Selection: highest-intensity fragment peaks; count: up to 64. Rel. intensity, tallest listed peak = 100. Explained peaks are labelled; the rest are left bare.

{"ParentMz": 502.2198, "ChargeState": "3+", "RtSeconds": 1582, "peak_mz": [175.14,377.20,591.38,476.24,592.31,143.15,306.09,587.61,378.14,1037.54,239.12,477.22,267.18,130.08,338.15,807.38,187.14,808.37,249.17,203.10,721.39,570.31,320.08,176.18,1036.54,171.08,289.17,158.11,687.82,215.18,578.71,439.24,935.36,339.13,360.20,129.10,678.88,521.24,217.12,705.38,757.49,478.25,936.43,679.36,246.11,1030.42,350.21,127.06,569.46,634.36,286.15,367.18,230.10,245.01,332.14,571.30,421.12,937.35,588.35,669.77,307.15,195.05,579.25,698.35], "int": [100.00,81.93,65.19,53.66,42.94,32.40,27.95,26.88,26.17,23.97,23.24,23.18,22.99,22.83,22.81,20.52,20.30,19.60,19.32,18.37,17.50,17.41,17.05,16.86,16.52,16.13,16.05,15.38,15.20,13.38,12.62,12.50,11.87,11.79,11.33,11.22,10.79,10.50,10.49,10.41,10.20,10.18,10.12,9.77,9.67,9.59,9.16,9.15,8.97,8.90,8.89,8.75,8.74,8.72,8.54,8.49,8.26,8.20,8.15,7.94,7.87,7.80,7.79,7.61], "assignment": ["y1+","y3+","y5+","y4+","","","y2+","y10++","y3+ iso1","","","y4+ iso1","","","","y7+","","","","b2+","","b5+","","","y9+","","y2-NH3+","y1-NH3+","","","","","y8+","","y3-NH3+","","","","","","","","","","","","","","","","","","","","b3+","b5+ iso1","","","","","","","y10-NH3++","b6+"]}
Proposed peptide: MAEHTQSEDVAMR
Reliability: 0.99
Modified residues: none; Theoretical neutral mass: 1503.6446 Da; Mass error: -4.7 ppm; Intensity explained: 48%; Backbone bonds with an ion: 10 of 12; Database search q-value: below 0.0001; Order taken from the database: M1-A2, S7-E8

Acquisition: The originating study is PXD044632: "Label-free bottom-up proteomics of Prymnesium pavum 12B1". Source organism: Prymnesium parvum. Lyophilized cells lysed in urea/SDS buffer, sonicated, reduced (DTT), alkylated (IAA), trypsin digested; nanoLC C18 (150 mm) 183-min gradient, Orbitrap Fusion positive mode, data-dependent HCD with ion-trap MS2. Enzyme: trypsin. The instrument was Orbitrap Fusion, and the fragmentation method was HCD. Fragment tolerance: 0.5 m/z.